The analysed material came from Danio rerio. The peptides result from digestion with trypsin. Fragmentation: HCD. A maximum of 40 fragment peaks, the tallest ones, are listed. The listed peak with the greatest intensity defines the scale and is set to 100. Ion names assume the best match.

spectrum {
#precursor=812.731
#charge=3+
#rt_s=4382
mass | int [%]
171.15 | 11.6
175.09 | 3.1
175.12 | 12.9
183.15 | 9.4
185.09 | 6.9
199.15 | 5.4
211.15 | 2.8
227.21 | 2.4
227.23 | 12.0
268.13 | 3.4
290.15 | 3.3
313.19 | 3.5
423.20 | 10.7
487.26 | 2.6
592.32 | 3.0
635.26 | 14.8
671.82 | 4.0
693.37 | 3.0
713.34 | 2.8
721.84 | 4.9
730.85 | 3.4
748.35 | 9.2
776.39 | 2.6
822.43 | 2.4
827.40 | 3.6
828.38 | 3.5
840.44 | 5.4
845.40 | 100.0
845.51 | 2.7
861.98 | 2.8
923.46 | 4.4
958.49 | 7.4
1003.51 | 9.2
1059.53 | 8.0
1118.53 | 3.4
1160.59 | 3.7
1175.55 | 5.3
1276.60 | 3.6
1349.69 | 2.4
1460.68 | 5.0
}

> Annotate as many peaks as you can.
175.12 (y1 +R); 290.15 (y2 +D); 635.26 (y5 +SEE); 748.35 (y6 +I); 845.40 (y7 +P); 423.20 (y7(2+)); 958.49 (y8 +L); 1059.53 (y9 +T); 1160.59 (y10 +T); 199.15 (b2 +VV); 313.19 (b3 +N); 592.32 (b6 +AAH); 693.37 (b7 +T); 840.44 (b8 +F); 1003.51 (b9 +Y); 1118.53 (b10 +N(deam)); 1175.55 (b11 +G); 1276.60 (b12 +T); 827.40 (y7-18); 822.43 (b8-18); 1460.68 (b14-18); 730.85 (b14-18(2+)); 171.15 (a2); 183.15 (internal LP-28); 211.15 (internal LP)

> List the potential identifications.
{"VVNAAHTFYN(deam)GTTTLPISEEDR": "99%"}

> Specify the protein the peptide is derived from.
GMP synthase [glutamine-hydrolyzing] (gmps, B8JLW8), residues 295 to 316.

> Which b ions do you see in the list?
b2, b3, b6, b7, b8, b9, b10, b11 and b12.

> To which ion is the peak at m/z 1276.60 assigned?
It is b12 at m/z 1276.60: the first 12 residues (VVNAAHTFYNGT), charge 1+.